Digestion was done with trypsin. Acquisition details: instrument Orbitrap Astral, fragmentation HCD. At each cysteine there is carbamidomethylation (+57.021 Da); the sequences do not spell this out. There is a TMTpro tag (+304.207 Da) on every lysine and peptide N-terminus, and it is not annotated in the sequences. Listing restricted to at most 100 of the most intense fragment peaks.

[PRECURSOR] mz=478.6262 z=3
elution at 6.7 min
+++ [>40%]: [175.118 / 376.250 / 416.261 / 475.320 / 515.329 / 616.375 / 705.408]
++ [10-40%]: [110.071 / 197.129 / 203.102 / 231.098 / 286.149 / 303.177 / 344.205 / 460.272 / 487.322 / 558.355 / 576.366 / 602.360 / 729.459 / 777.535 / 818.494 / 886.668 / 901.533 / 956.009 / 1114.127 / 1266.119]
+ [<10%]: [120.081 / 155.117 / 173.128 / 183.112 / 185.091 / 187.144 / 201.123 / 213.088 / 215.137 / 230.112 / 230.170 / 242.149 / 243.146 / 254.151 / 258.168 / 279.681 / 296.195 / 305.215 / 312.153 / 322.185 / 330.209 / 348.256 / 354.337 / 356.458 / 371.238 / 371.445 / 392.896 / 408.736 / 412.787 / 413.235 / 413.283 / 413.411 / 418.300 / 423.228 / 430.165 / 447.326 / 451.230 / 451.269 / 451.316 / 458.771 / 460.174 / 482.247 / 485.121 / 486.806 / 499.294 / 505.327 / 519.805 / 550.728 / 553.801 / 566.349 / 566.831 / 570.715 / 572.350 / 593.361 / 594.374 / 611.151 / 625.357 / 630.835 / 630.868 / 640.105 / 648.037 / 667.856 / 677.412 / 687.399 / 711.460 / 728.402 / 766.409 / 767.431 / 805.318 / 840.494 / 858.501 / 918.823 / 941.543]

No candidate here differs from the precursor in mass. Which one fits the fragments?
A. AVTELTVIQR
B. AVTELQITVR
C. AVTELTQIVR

(A)

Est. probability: 0.99
Peak labels:
y1: 175.118
y2: 303.177
y3: 416.261
y4: 515.329
y4 2+: 258.168
y5: 616.375
y6: 729.459
y7: 858.501
b1: 376.250
b2: 475.320
b3: 576.366
b4: 705.408
b5: 818.494
y2-NH3: 286.149
y7-H2O: 840.494
y8-H2O: 941.543
b3-H2O: 558.355
b4-H2O: 687.399
b6-H2O: 901.533
a1: 348.256
a2: 447.326
a4: 677.412
VT-CO internal: 173.128
VT-H2O internal: 183.112
LT-CO internal: 187.144
LT-H2O internal: 197.129
VT internal: 201.123
TE-CO internal: 203.102
TE-H2O internal: 213.088
LT internal: 215.137
TE internal: 231.098
IQ internal: 242.149
cleaved tag: 305.215